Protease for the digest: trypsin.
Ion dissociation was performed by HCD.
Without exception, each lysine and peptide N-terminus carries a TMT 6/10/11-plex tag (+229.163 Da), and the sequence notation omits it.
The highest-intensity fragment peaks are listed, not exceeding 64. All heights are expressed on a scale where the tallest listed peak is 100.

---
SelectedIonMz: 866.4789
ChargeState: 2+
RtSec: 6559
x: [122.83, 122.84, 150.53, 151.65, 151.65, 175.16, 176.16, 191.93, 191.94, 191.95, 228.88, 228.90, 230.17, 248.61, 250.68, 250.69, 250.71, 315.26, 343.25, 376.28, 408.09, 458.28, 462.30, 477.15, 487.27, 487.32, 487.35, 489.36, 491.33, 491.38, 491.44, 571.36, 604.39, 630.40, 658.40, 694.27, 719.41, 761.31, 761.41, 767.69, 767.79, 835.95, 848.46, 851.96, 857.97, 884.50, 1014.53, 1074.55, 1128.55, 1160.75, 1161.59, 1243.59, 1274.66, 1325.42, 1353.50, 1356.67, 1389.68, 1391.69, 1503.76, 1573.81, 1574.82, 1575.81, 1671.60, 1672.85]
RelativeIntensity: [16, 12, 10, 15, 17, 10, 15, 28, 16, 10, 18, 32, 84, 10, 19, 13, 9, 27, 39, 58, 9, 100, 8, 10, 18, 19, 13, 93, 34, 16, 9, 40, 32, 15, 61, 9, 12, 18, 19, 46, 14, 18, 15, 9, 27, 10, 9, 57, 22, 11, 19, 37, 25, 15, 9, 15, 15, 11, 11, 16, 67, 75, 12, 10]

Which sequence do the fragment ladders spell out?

Precursor m/z 866.4789, charge 2+, neutral mass 1730.943 Da.

The y ladder begins at 19.018 (water plus a proton) and is read from the C-terminus:
y1 376.28: +357.26 = K(+229.16)
y2 489.36: +113.08 = L/I
y3 604.39: +115.03 = D
y4 719.41: +115.02 = D
y5 848.46: +129.05 = E
y7 1074.55: +226.09 = a gap that fits E + P (order open)
y8 1161.59: +87.04 = S
y9 1274.66: +113.07 = L/I
y10 1389.68: +115.02 = D
End of the y ladder to MH+: 342.27 = L/I with the terminal +229.16

b ladder, read from the N-terminal end, beginning with a proton (1.007):
b1 343.25: +342.24 = L/I with the terminal +229.16
b2 458.28: +115.03 = D
b3 571.36: +113.08 = L/I
b4 658.40: +87.04 = S
b6 884.50: +226.10 = a gap that fits E + P (order open)
b8 1128.55: +244.05 = a gap that fits D + E (order open)
b9 1243.59: +115.04 = D
b10 1356.67: +113.08 = L/I
Gap between the last b ion and the whole peptide (MH+, less water): 357.27 = K(+229.16)

From these steps alone: LDLS{226.10}EDDLK. L stands for leucine or isoleucine, which have the same mass.

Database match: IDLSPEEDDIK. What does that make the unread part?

The gap of 226.10 is PE, calculated 226.095.
The peptide's calculated mass is 1730.934 Da.

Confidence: 99%
Annotated peaks: tag ion 230.17, a1+ 315.26, b1+ 343.25, y1+ 376.28, b2+ 458.28, y2+ 489.36, b3+ 571.36, y3+ 604.39, a4+ 630.40, b4+ 658.40, y4+ 719.41, y5+ 848.46, prec-NH3++ 857.97, b6+ 884.50, y7+ 1074.55, b8+ 1128.55, y8+ 1161.59, b9+ 1243.59, y9+ 1274.66, b10+ 1356.67, y10+ 1389.68